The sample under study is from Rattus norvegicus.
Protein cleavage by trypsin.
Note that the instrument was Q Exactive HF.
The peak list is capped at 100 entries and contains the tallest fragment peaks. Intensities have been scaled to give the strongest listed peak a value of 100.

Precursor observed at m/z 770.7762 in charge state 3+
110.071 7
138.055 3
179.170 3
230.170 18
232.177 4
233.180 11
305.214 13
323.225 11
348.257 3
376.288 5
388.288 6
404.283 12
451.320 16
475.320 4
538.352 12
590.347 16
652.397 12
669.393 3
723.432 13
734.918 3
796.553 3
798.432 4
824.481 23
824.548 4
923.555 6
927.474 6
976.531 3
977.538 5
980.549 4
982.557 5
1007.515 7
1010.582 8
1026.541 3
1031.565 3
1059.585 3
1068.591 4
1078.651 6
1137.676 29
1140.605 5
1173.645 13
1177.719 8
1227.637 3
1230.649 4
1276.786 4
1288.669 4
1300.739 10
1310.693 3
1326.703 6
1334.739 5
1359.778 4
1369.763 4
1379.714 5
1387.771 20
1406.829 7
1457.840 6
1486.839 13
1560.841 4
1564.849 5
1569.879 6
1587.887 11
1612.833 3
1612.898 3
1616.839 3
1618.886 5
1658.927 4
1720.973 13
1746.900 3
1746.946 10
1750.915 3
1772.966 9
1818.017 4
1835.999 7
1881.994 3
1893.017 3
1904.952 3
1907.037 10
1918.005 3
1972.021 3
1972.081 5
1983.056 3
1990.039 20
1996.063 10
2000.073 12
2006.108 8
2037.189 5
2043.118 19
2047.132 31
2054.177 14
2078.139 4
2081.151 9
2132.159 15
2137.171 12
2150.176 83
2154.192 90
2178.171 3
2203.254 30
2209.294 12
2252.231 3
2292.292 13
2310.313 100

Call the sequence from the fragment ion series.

Precursor: m/z 770.7762; charge: 3+; neutral mass: 2309.307 Da.

y series, read from the C-terminus, beginning at water plus a proton (19.018):
y1 451.320: +432.302 = K(+304.21)
y2 538.352: +87.032 = S
y3 652.397: +114.045 = N
y4 723.432: +71.035 = A
y5 824.481: +101.049 = T
y6 923.555: +99.074 = V
y7 1010.582: +87.027 = S
y8 1173.645: +163.063 = Y
y9 1288.669: +115.024 = D
y10 1720.973: +432.304 = K(+304.21)
y11 1835.999: +115.026 = D
y12 1907.037: +71.038 = A
What remains between the final y ion and the whole peptide (MH+)? 403.28 = V with the terminal +304.21

In the b series, reading runs from the N-terminus and begins at a proton (1.007):
b1 404.283: +403.276 = V with the terminal +304.21
b2 475.320: +71.037 = A
b3 590.347: +115.027 = D
b5 1137.676: +547.329 = tentatively D + K(+304.21), order unknown
b6 1300.739: +163.063 = Y
b7 1387.771: +87.032 = S
b8 1486.839: +99.068 = V
b9 1587.887: +101.048 = T
b10 1658.927: +71.040 = A
b11 1772.966: +114.039 = N
Last b ion to MH+ minus water: 519.34 = tentatively K(+304.21) + S, order unknown

Sequence matched: [TMTpro]-VADK[TMTpro]DYSVTANSK[TMTpro] (theoretical mass 2309.305 Da).

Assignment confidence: almost certain, 99%
Assignments: 451.320 y1 +K[TMTpro], 538.352 y2 +S, 652.397 y3 +N, 723.432 y4 +A, 824.481 y5 +T, 923.555 y6 +V, 1010.582 y7 +S, 1173.645 y8 +Y, 1288.669 y9 +D, 1720.973 y10 +K[TMTpro], 1835.999 y11 +D, 1907.037 y12 +A, 404.283 b1 +[TMTpro]-V, 475.320 b2 +A, 590.347 b3 +D, 1137.676 b5 +K[TMTpro]D, 1300.739 b6 +Y, 1387.771 b7 +S, 1486.839 b8 +V, 1587.887 b9 +T, 1658.927 b10 +A, 1772.966 b11 +N, 1369.763 b7-H2O, 734.918 b8-H2O++, 1569.879 b9-H2O, 376.288 a1, 1359.778 a7, 2310.313 prec, 798.432 internal K[TMTpro]DYS, 305.214 intact tag